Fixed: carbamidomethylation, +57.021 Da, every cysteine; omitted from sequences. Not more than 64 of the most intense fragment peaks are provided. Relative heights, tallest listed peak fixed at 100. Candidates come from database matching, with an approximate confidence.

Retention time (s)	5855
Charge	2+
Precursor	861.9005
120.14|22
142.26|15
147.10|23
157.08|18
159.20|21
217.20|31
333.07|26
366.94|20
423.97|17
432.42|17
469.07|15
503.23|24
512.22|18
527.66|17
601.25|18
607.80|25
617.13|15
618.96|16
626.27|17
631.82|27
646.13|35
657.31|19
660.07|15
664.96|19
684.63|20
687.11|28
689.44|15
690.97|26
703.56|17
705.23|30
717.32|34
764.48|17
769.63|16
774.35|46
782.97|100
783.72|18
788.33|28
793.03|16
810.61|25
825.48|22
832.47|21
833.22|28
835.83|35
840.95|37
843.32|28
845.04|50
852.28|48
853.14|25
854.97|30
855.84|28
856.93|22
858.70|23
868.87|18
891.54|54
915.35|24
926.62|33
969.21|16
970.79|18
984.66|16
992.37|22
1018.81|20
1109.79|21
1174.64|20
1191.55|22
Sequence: GTPFENWWTGDVWK [99%]
PTMs: none
Chemical formula: C83H107N19O22
Calculated mass: 1721.7838 Da
Mass error: +1.5 ppm
Matched intensity: 19%
Bonds covered: 7 of 13
Precursor neutral mass: 1721.786 Da
Assigned peaks:
ion	m/z
imm F	120.14
y1	147.10
y2	333.07
b6	646.13
y6	705.23
y12^2+	782.97
y7	891.54
y9	1191.55

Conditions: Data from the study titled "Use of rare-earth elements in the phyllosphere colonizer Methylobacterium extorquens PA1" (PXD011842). The sample was sourced from Methylorubrum extorquens PA1. The sample: strain: PA1; material: bacterial cells; setting: in planta (Arabidopsis thaliana phyllosphere). The protease used was trypsin. Spectra were recorded on Orbitrap Fusion using HCD fragmentation. Fragment masses are of low resolution, good to about 0.5 m/z.